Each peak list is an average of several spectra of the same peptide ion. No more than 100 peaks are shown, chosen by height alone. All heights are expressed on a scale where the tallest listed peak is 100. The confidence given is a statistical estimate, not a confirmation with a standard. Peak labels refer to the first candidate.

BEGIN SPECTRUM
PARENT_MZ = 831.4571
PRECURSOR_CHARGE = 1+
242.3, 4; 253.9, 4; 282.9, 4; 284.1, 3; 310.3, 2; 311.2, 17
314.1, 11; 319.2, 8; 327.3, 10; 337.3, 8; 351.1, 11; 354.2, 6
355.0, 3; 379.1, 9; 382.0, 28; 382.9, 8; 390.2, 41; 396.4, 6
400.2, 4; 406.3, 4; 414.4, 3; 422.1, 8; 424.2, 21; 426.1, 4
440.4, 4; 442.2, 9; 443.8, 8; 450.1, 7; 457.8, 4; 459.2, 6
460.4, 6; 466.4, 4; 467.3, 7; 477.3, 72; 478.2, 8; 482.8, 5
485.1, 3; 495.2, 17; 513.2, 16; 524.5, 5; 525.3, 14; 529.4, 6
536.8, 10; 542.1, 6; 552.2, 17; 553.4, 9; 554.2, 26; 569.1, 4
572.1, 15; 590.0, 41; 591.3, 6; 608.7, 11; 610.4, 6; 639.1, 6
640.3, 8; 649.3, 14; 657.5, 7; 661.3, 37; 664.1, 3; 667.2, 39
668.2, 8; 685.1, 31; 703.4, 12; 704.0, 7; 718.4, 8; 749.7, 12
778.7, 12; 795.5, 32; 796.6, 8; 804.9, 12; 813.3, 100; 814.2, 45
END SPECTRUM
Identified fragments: y4 390.2, y5 477.3, y6 590.0, y7 661.3, y8 718.4, b5 442.2, b6 513.2, b8 685.1, b5-H2O 424.2, b6-H2O 495.2, b7-H2O 552.2, b8-H2O 667.2, p-H2O 813.3, y5 iso1 478.2, b8-H2O iso1 668.2
Proposed sequence: LGALSAGDK (0.99)
Mods: none
Elemental formula: C35H62N10O13
Backbone bonds with an ion: 7 of 8
Protein match: Farnesyl diphosphate synthase (ispA, P22939)
Species: Escherichia coli

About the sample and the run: The biological material was derived from Escherichia coli. Fragment ions were generated by CID. Fragments were measured at unit resolution, so match them within 0.5 m/z.